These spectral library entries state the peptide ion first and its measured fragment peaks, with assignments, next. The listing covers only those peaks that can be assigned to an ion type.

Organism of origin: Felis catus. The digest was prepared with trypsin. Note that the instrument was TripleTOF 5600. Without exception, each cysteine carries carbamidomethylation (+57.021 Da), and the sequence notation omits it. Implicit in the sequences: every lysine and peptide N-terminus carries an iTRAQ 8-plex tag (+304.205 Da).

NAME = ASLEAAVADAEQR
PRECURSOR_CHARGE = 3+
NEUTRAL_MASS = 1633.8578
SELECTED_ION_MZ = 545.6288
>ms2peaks
[158.093,445] = y1-NH3
[175.120,949] = y1
[303.179,450] = y2
[305.211,999] = whole tag
[376.248,754] = b1
[445.267,337] = b2-H2O
[463.277,464] = b2
[503.254,475] = y4
[576.358,357] = b3
[689.331,448] = y6
[705.413,510] = b4
[776.442,358] = b5
Conf.: 90%

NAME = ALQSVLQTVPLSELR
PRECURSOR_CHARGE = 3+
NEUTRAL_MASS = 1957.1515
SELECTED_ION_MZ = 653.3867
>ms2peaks
[175.118,167] = y1
[183.150,122] = internal PL-CO
[211.144,73] = internal PL
[242.150,70] = internal LQ
[271.176,63] = y2-NH3
[288.203,182] = y2
[298.175,63] = internal TVP
[305.209,79] = whole tag
[376.247,486] = b1
[427.219,74] = internal PLSE
[489.329,295] = b2
[504.273,86] = y4
[617.381,270] = b3
[686.412,525] = b4-H2O
[687.403,116] = b4-NH3
[697.393,63] = y6-NH3
[704.417,357] = b4
[714.412,999] = y6
[775.491,75] = a5
[785.495,96] = b5-H2O
[803.491,282] = b5
[813.468,65] = y7
[914.539,124] = y8
[916.569,58] = b6
[1042.567,104] = y9
[1155.677,74] = y10
Conf.: 99%

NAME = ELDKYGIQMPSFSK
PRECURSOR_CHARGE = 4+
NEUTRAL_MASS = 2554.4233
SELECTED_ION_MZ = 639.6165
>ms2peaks
[136.077,999] = imm(Y)
[305.211,860] = whole tag
[434.255,634] = b1
[451.315,878] = y1
[538.343,429] = y2
[662.374,282] = b3
[869.494,338] = y5
[1094.656,612] = b4
[1314.765,478] = b6
[1555.897,476] = b8
Conf.: 90%

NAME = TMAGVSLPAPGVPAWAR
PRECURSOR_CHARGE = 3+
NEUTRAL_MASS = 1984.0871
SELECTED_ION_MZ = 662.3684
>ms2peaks
[159.093,802] = imm(W)
[175.119,692] = y1
[226.119,387] = internal APG
[305.209,499] = whole tag
[406.257,427] = b1
[537.295,674] = b2
[600.323,908] = y5
[608.334,472] = b3
[665.363,494] = b4
[764.424,399] = b5
[833.445,999] = b6-H2O
[851.449,292] = b6
[853.452,933] = y8
[1021.550,956] = y10
Conf.: 99%